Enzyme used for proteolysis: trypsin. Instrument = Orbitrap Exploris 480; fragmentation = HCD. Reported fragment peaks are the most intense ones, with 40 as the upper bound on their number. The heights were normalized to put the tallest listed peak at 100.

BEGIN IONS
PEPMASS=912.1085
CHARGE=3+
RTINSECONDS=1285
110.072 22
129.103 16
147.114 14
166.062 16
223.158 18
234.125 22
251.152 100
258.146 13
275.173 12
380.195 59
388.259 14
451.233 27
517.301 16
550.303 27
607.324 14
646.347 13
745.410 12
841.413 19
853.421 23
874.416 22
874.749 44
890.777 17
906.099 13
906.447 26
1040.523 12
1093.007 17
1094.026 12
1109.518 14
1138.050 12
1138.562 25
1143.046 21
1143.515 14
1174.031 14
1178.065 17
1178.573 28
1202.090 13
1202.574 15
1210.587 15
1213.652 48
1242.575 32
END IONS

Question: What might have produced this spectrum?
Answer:
1. LHEAVM(ox)QIDSEDHPGNTVVEELQK (0.99)

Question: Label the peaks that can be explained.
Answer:
147.114	y1 +K
275.173	y2 +Q
388.259	y3 +L
517.301	y4 +E
646.347	y5 +E
745.410	y6 +V
1213.652	y11
607.324	y11++
841.413	y15++
1093.007	y19++
1178.065	y21++ +AV
1242.575	y22++ +E
874.416	y23+++ +H
251.152	b2 +LH
380.195	b3 +E
451.233	b4 +A
550.303	b5 +V
1109.518	b20++
1174.031	b21++ +E
129.103	y1-H2O
258.146	y2-NH3
1210.587	y22-CH4SO++
223.158	a2
890.777	parent-CH4SO+++
906.099	parent-H2O+++
906.447	parent-NH3+++
110.072	H immonium
874.749	y23+++ isotope
1178.573	y21++ isotope